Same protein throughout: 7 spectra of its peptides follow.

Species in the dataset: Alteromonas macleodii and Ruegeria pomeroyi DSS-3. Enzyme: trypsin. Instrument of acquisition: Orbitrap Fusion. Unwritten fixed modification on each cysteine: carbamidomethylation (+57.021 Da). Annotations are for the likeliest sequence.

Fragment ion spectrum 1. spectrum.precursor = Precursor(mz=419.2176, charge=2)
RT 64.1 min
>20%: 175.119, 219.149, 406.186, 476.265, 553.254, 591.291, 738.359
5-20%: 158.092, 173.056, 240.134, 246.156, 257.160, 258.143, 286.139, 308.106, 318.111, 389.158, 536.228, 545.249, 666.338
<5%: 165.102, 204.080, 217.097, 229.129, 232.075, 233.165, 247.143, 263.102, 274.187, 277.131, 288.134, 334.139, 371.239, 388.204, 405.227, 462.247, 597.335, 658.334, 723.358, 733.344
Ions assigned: y1 +R (175.119), y2 +V (274.187), y3 +M (405.227), y4 +A (476.265), y5 +D (591.291), y6 +F (738.359), b2 +VF (247.143), y1-NH3 (158.092), y2-NH3 (257.160), y3-NH3 (388.204), a2 (219.149), internal-FD (263.102), internal-DAM (318.111), internal-FDA (334.139)
Best hit: VFDAMVR [99%]
Probably mixed in: DGLFCAR/2 at m/z 419.70, with b2 (173.056), y2 (246.156), b3 (286.139), y3 (406.186), y4 (553.254), y5 (666.338), y6 (723.358)

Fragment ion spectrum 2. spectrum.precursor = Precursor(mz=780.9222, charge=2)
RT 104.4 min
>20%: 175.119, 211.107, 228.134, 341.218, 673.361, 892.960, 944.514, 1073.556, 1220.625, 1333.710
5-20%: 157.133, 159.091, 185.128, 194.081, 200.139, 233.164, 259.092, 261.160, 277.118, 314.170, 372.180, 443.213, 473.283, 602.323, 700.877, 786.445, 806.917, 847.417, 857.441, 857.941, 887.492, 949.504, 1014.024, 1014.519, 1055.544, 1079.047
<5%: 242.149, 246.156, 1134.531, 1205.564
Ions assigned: y1 +R (175.119), y2 +A (246.156), y4 +NI (473.283), y5 +E (602.323), y6 +A (673.361), y7 +I (786.445), y8 +T (887.492), y9 +G (944.514), y10 +E (1073.556), y11 +F (1220.625), y12 +L (1333.710), b2 +VQ (228.134), b3 +L (341.218), y10-H2O (1055.544), b2-NH3 (211.107), a2 (200.139), internal-IA-CO (157.133), internal-IA (185.128), internal-LF-CO (233.164), internal-QL (242.149), internal-LF (261.160), internal-FE (277.118), internal-IAE (314.170)
Best hit: VQLFEGTIAENIAR [99%]

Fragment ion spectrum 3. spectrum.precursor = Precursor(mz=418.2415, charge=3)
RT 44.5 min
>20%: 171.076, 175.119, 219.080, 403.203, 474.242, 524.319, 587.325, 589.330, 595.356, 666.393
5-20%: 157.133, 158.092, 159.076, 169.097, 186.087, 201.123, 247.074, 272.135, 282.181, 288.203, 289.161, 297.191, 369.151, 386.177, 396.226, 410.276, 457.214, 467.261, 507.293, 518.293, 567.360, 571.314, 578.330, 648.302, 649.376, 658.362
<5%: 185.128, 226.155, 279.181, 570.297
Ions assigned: y1 +R (175.119), y2 +N (289.161), y3 +N (403.203), y4 +A (474.242), y5 +I (587.325), y6 +A (658.362), b2 +KP (226.155), b3 +A (297.191), b4 +L (410.276), b5 +N (524.319), b6 +A (595.356), b7 +A (666.393), y1-NH3 (158.092), y2-NH3 (272.135), y3-NH3 (386.177), y4-NH3 (457.214), y5-NH3 (570.297), b3-H2O (279.181), b5-NH3 (507.293), b6-NH3 (578.330), a6 (567.360), internal-AL-CO (157.133), internal-PA (169.097), internal-AL (185.128), internal-NA (186.087), internal-PAL (282.181), internal-PALN (396.226), internal-PALNA (467.261)
Best hit: KPALNAAIANNR [99%]

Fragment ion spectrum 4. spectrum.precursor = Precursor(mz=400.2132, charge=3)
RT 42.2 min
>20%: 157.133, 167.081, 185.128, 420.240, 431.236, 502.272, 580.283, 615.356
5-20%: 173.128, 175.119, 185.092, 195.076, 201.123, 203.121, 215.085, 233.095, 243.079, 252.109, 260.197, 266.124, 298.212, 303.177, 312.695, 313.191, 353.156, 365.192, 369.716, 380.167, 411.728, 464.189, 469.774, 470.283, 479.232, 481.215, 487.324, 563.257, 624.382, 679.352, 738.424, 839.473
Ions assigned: y2 +IK (260.197), y4 +QV (487.324), y5 +H (624.382), y5++ (312.695), y6 +N (738.424), y6++ (369.716), y7 +T (839.473), y7++ (420.240), y8++ +V (469.774), y7-NH3++ (411.728), b2-H2O (243.079), a2 (233.095)
Best hit: EMVTNHQVIK [99%]
Probably mixed in: ALIAQAGR/2 at m/z 400.24, with y1 (175.119), b2 (185.128), b3 (298.212), y3 (303.177), y4 (431.236), y5 (502.272), y6 (615.356)

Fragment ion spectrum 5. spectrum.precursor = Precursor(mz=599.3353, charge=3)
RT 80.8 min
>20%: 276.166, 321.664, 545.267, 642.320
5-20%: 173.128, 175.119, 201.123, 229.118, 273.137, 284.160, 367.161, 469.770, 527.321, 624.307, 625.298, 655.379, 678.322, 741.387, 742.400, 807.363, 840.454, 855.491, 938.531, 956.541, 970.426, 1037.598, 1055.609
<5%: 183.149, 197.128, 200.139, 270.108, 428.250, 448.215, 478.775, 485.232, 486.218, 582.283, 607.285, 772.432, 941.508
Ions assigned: y1 +R (175.119), y2 +T (276.166), y4 +GD (448.215), y5 +P (545.267), y5++ (273.137), y6 +P (642.320), y6++ (321.664), y7 +V (741.387), y8 +V (840.454), y9 +T (941.508), b2 +AK (200.139), b4 +LD (428.250), b5 +V (527.321), b6 +Q (655.379), b8 +SL (855.491), b9 +T (956.541), b9++ (478.775), b10 +V (1055.609), y6-H2O (624.307), y6-NH3 (625.298), b9-H2O (938.531), b9-H2O++ (469.770), b10-H2O (1037.598), internal-SL-CO (173.128), internal-VP (197.128), internal-SL (201.123), internal-PGD (270.108), internal-PPGD (367.161)
Best hit: AKLDVQSLTVVPPGDTR [99%]
Probably mixed in: DLYEAMETAR/2 at m/z 599.77, with b2 (229.118), y5 (607.285), y6 (678.322), y7 (807.363), y8 (970.426)

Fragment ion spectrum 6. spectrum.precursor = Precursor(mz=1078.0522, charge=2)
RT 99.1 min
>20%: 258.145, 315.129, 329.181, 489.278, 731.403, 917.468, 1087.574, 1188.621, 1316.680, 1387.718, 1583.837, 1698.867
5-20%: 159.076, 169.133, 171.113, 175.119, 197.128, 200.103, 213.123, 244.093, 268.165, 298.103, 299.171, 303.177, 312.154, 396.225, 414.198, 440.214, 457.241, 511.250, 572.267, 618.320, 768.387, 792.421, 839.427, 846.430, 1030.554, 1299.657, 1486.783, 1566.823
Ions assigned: y1 +R (175.119), y2 +Q (303.177), y4 +SV (489.278), y5 +E (618.320), y6 +L (731.403), y7 +D (846.430), y8 +A (917.468), y9 +L (1030.554), y10 +G (1087.574), y11 +T (1188.621), y12 +Q (1316.680), y13 +A (1387.718), y14 +V (1486.783), y15 +P (1583.837), y15++ (792.421), y16 +D (1698.867), b2 +SA (159.076), b3 +V (258.145), b4 +A (329.181), b5 +Q (457.241), b6 +D (572.267), b8 +PV (768.387), b9 +A (839.427), y12-NH3 (1299.657), y15-NH3 (1566.823), b5-NH3 (440.214), internal-PV-CO (169.133), internal-AV (171.113), internal-PV (197.128), internal-AQ (200.103), internal-QD (244.093), internal-PVA (268.165), internal-VAQ (299.171), internal-DPV (312.154), internal-AQD (315.129), internal-PVAQ (396.225), internal-VAQD (414.198)
Best hit: SAVAQDPVAQTGLADLESVQR [99%]

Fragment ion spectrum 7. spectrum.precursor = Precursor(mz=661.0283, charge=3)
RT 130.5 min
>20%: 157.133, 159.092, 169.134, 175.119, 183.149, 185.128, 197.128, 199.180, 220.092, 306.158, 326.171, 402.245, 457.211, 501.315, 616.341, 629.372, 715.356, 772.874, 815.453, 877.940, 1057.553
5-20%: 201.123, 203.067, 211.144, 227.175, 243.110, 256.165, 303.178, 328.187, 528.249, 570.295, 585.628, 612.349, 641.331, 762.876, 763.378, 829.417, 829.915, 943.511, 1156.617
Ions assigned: y1 +R (175.119), y2 +Q (303.178), y3 +V (402.245), y4 +V (501.315), y5 +Q (629.372), y6 +W (815.453), y7 +Q (943.511), y8 +N (1057.553), y9 +V (1156.617), b2 +AL (185.128), b3 +A (256.165), y5-NH3 (612.349), a2 (157.133), internal-PV-CO (169.134), internal-PV (197.128), internal-NQ (243.110), internal-PVE (326.171), internal-PVEM (457.211), internal-PVEMI (570.295), W immonium (159.092)
Best hit: ALAPVEMIVNQWQVVQR [99%]

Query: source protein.
Type I secretion system ATPase (SPO3728, Q5LM36, Ruegeria pomeroyi).

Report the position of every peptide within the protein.
VFDAMVR (101-107), SAVAQDPVAQTGLADLESVQR (109-129), KPALNAAIANNR (183-194), ALAPVEMIVNQWQVVQR (286-302), AKLDVQSLTVVPPGDTR (331-347), VQLFEGTIAENIAR (417-430), EMVTNHQVIK (559-568).

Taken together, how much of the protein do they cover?
They account for 98 of the protein's 577 residues (17%).